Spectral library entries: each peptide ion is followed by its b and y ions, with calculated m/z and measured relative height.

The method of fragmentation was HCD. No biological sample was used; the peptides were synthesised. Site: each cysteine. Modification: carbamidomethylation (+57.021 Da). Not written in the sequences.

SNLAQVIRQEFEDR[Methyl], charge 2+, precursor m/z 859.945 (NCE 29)
189.135	89	y_1+
202.082	11	b_2+
304.162	58	y_2+
315.166	16	b_3+
386.203	8	b_4+
497.241	3	y_7++
514.262	4	b_5+
580.273	17	y_4+
613.330	4	b_6+
702.865	3	y_11++
759.407	2	y_12++
882.516	8	b_8+
1139.617	17	b_10+
1415.728	49	b_12+
1530.755	100	b_13+

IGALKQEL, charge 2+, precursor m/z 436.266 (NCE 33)
132.102	100	y_1+
171.113	61	b_2+
242.150	37	b_3+
351.213	20	y_6++
389.203	9	y_3+
517.298	45	y_4+
630.382	21	y_5+
701.419	23	y_6+
740.430	21	b_7+
758.441	65	y_7+

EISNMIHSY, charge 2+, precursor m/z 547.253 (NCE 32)
182.081	27	y_1+
243.134	11	b_2+
269.113	11	y_2+
406.172	100	y_3+
426.189	17	y_7++
519.256	29	y_4+
650.297	26	y_5+
764.340	17	y_6+
851.372	60	y_7+

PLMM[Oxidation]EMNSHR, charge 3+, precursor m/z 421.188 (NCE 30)
175.119	79	y_1+
200.109	6	y_3++
211.144	36	b_2+
312.178	22	y_2+
342.185	24	b_3+
399.210	49	y_3+
460.689	20	y_7++
489.220	21	b_4+
513.253	100	y_4+
526.210	16	y_8++
618.263	40	b_5+
644.293	26	y_5+
773.336	36	y_6+
920.371	6	y_7+

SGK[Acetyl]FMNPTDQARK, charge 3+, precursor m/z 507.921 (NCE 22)
145.061	3	b_2+
315.166	27	b_3+
408.222	10	y_7++
462.235	3	b_4+
465.244	9	y_8++
530.764	25	y_9++
593.275	2	b_5+
604.298	100	y_10++
617.337	6	y_5+
689.351	21	y_11++
707.318	2	b_6+
717.862	7	y_12++
815.437	4	y_7+

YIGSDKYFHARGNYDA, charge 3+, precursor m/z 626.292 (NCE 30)
205.082	5	y_2+
277.155	13	b_2+
334.176	1	b_3+
452.207	2	y_8++
607.273	1	y_10++
671.320	9	y_11++
695.311	3	y_6+
728.834	3	y_12++
755.365	4	b_13++
766.348	10	y_7+
772.350	4	y_13++
800.861	100	y_14++
836.897	2	b_14++
857.403	16	y_15++
894.410	5	b_15++
903.407	9	y_8+
1050.475	8	y_9+
1213.538	6	y_10+

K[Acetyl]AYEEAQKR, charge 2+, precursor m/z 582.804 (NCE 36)
175.119	28	y_1+
242.150	43	b_2+
303.214	8	y_2+
380.701	2	y_6++
405.213	21	b_3+
431.272	8	y_3+
462.233	13	y_7++
497.751	4	y_8++
502.310	27	y_4+
534.256	1	b_4+
631.352	35	y_5+
663.298	1	b_5+
760.395	43	y_6+
923.458	100	y_7+
994.495	51	y_8+